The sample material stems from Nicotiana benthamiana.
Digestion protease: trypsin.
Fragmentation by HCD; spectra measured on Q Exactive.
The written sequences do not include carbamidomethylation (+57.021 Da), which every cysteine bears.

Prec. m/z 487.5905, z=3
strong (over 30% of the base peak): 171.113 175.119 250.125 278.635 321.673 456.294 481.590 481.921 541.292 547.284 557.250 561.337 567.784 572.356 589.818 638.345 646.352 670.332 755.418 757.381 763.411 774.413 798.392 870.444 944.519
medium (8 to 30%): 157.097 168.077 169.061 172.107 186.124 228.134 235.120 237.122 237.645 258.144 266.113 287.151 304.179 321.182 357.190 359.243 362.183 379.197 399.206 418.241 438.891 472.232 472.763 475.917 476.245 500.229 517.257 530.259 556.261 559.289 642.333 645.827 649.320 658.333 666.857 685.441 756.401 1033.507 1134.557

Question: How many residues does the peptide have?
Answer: 13 residues long.

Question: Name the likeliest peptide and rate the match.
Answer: QGPPHGIQVERDK
Match confidence: confident, 99%

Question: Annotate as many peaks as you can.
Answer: 168.077: b2-H2O, 169.061: b2-NH3, 171.113: int. GI, 228.134: int. QV, 235.120: int. PH, 250.125: b5-H2O(2+), 266.113: b3-NH3, 278.635: b6-H2O(2+), 362.183: b4-H2O, 379.197: y6-NH3(2+), 399.206: b8-H2O(2+), 418.241: y3, 472.763: y8(2+), 481.590: precursor-H2O(3+), 481.921: precursor-NH3(3+), 500.229: b5-NH3, 517.257: b5, 530.259: y4-NH3, 541.292: y9(2+), 547.284: y4, 556.261: b6-H2O, 557.250: b6-NH3, 589.818: y10(2+), 638.345: y11(2+), 646.352: y5, 649.320: b12-NH3(2+), 666.857: y12(2+), 670.332: b7-NH3, 756.401: y6-H2O, 757.381: y6-NH3, 774.413: y6, 798.392: b8-NH3, 944.519: y8

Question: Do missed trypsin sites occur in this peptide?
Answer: Total missed: 1 (after R11).

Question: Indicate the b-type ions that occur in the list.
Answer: b5.

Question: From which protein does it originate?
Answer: Ribulose bisphosphate carboxylase large chain (rbcL, Q3C1J4, Nicotiana sylvestris), residues 149 to 161; number of other genes with the same peptide: 1.